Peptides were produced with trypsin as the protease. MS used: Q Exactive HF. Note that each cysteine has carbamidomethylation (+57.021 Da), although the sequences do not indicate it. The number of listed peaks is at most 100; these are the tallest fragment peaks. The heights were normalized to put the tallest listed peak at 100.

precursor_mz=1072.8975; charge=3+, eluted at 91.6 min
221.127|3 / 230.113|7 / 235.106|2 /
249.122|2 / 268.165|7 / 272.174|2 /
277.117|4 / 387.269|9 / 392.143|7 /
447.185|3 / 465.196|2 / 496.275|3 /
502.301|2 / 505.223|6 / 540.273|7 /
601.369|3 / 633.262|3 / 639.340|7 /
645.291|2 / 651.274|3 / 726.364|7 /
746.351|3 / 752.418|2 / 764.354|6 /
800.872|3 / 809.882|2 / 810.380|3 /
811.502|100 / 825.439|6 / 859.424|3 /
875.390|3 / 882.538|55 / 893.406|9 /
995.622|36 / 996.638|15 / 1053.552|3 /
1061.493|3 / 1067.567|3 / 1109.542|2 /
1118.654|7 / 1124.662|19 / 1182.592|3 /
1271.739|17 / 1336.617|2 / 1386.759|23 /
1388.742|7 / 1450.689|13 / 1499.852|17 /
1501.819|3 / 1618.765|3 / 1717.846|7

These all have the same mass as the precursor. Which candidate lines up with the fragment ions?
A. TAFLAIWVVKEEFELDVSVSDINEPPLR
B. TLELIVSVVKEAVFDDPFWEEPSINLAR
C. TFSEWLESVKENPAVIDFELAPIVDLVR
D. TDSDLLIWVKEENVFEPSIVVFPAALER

Choice C, TFSEWLESVKENPAVIDFELAPIVDLVR. The counts of b and y ions that match are 0 for A, 0 for B, 21 for C and 0 for D.

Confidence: 0.99
Marked peaks: 221.127 -> a2 | 235.106 -> int FS | 249.122 -> b2 | 268.165 -> int PAV | 277.117 -> int FE | 387.269 -> y3 | 392.143 -> int DFE | 447.185 -> b4-H2O | 465.196 -> b4 | 496.275 -> int PAVID | 502.301 -> y4 | 601.369 -> y5 | 633.262 -> b5-H2O | 651.274 -> b5 | 746.351 -> b6-H2O | 764.354 -> b6 | 800.872 -> b14-H2O++ | 809.882 -> b14++ | 810.380 -> b14++ iso1 | 811.502 -> y7 | 859.424 -> b15++ | 875.390 -> b7-H2O | 882.538 -> y8 | 893.406 -> b7 | 995.622 -> y9 | 1061.493 -> b9-H2O | 1124.662 -> y10 | 1271.739 -> y11 | 1336.617 -> b11 | 1386.759 -> y12 | 1450.689 -> b12 | 1499.852 -> y13 | 1618.765 -> b14 | 1717.846 -> b15